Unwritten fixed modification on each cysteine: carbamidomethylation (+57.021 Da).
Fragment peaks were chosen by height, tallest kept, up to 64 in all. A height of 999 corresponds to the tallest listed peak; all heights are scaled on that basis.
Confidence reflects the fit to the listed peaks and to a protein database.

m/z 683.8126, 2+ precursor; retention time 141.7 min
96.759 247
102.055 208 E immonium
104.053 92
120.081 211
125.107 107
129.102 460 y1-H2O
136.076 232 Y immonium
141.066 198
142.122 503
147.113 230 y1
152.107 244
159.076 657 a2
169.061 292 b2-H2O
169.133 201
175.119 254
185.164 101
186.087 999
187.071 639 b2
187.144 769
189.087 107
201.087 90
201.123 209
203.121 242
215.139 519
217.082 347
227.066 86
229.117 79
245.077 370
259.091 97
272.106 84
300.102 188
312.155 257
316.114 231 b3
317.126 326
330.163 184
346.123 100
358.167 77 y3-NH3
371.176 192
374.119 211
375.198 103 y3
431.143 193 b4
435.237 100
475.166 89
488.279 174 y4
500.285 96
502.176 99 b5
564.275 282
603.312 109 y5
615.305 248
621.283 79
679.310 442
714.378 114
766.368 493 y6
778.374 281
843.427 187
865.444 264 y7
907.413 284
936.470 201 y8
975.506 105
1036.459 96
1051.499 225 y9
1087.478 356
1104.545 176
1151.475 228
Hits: {"DAEDAVYDLNNK": "very high, 99%"}
Mods: none; Chemical formula: C57H87N15O24; Calculated monoisotopic mass: 1365.6048 Da; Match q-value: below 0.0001; Order not shown by the fragments: D1-A2

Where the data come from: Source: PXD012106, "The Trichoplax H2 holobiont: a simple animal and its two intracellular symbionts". The biological source of the sample is Trichoplax sp. H2. Conditions of this sample: material: whole animals. The digestion used trypsin. The instrument in this experiment was Q Exactive; ions were fragmented by HCD.